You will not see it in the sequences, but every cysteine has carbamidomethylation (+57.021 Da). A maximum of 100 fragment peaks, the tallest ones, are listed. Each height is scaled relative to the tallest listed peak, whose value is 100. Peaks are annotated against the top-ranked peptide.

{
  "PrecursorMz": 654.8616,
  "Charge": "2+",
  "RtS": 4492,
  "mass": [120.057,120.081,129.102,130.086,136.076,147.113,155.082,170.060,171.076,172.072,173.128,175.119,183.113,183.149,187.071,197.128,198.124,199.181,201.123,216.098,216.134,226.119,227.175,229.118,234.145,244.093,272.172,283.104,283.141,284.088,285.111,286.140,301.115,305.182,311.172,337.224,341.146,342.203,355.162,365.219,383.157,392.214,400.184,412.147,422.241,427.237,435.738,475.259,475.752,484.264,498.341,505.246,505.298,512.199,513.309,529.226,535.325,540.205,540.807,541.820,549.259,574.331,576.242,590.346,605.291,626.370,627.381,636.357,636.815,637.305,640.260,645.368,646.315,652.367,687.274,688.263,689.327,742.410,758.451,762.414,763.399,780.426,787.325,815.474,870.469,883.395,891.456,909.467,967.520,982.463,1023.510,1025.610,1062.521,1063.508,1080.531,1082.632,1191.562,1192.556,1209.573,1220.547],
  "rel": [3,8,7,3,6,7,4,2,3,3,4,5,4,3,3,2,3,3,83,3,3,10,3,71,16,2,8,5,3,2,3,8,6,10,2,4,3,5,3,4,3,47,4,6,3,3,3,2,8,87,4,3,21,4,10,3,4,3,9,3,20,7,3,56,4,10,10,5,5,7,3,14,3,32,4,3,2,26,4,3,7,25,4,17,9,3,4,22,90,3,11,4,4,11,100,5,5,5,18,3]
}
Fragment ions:
y1: 175.12
y2: 272.17
y4: 498.34
y5: 627.38
y6: 742.41
y7: 870.47
y7^2: 435.74
y8: 967.52
y8^2: 484.26
y9^2: 540.81
b2: 229.12
b3: 342.20
y8-H2O^2: 475.26
y8-NH3^2: 475.75
a2: 201.12
internal PQD: 341.15
ID: DIIPQDEIIPR - secure, 99%
Elemental formula: C58H97N15O19 | Precursor mass error: +0.1 ppm | Explained intensity: 37% | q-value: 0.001 | Species: Homo sapiens | Neutral mass: 1307.709 Da | Peptide ends: one end was not made by the enzyme

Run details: The sample material stems from Homo sapiens. Decellularized ECM scaffolds homogenized, reduced (DTT), alkylated (CAA), deglycosylated (PNGase F), trypsin digested in SDC, C18 stage-tip desalted; nanoLC-MS/MS on ReproSil C18, 90 min gradient, Orbitrap Fusion Lumos, positive mode, DDA with HCD. The protein sample was treated with trypsin for digestion. Instrument: Orbitrap Fusion Lumos; fragmentation: HCD.